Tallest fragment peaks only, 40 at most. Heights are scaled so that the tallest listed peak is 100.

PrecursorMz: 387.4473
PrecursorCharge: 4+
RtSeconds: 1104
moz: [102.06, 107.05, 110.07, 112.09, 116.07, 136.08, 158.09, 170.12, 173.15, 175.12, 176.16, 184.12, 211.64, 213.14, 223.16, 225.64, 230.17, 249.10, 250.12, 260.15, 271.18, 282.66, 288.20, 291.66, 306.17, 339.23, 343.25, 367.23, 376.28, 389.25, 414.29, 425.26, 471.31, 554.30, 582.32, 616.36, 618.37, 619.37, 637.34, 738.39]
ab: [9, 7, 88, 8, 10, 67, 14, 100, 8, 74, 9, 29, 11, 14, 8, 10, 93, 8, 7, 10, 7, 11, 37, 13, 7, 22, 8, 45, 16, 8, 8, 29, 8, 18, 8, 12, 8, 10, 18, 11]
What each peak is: 102.06 imm. E, 110.07 imm. H, 112.09 imm. R-NH3, 136.08 imm. Y, 158.09 y1-NH3, 175.12 y1, 184.12 b1²⁺, 213.14 y3²⁺, 225.64 b2-H2O²⁺, 230.17 cleaved tag, 271.18 y2-NH3, 282.66 b3-H2O²⁺, 288.20 y2, 291.66 b3²⁺, 339.23 a1, 367.23 b1, 425.26 y3, 554.30 y4, 582.32 b3, 637.34 y5-CH4SO, 738.39 y6-CH4SO
Possible sequences: {"[TMT6plex]-HTNYTM[Oxidation]EHIR": 0.50, "[TMT6plex]-HTNYTM[Oxidation]EHLR": 0.50}
The I/L forms fit the peaks equally well.
Neutral mass: 1545.760 Da

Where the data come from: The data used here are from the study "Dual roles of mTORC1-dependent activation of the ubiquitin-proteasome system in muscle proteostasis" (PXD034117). The sample analysed here came from Mus musculus. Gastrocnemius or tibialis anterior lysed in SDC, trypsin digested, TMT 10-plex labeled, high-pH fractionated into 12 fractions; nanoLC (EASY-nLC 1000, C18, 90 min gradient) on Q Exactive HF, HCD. Recorded for this sample: material: skeletal muscle. Enzymatic digestion was performed using trypsin. Acquisition instrument: Q Exactive HF.